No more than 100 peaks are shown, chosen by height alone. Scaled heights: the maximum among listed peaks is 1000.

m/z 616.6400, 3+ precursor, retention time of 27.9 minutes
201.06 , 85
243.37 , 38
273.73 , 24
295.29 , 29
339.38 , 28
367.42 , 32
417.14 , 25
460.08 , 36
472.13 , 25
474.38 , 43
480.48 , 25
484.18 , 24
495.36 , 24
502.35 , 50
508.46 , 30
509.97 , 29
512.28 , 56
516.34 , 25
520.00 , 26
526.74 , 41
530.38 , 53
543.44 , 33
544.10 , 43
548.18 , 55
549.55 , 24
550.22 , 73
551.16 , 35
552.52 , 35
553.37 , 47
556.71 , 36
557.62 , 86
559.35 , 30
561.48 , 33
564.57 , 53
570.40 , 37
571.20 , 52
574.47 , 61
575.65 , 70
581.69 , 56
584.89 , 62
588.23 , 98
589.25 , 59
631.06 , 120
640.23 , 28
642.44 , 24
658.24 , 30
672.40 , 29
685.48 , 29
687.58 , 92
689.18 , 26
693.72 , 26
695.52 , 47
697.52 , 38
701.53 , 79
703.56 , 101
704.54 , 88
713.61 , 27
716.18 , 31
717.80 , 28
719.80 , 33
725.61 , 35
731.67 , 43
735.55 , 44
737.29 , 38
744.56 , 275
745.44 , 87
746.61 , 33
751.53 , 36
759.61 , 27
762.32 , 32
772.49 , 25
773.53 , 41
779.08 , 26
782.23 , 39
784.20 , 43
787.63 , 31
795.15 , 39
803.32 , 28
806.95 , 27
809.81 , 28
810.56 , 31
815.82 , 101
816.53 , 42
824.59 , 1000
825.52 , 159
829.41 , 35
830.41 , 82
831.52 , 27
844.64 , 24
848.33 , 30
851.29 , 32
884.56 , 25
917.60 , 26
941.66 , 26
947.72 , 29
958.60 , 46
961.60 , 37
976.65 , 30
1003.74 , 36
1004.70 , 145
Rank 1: SLC[+57.0215]NIFHFQTPSSSSK[+8.0142] 99%
Molecular formula: C74[13C]6H122N20[15N]2O26S
Calculated mass: 1846.8763 Da
Mass error: +11.8 ppm
Bond coverage: 6 of 15
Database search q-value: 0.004
From protein: Probable helicase senataxin (Setx, A2AKX3)
Protein's organism: Mus musculus
Observed mass: 1846.898 Da
Residues whose order the peaks leave open: S1-L2, H7-F8, Q9-K16
Marked peaks: 829.41 y8; 557.62 y10^2+; 631.06 y11^2+; 687.58 y12^2+; 744.56 y13^2+; 824.59 y14^2+; 201.06 b2; 588.23 b5; 815.82 y14-NH3^2+ or y14-H2O^2+

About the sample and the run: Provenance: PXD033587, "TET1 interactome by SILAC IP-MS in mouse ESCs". The origin of the sample is Mus musculus. Conditions of this sample: material: embryonic stem cells; silac mix: empty vector IP (light) vs Tet1 FLAG IP (heavy). Digestion: trypsin. Fragmentation was carried out by CID, with LTQ Orbitrap Velos as the instrument. Fragments were measured at unit resolution, so match them within 0.5 m/z.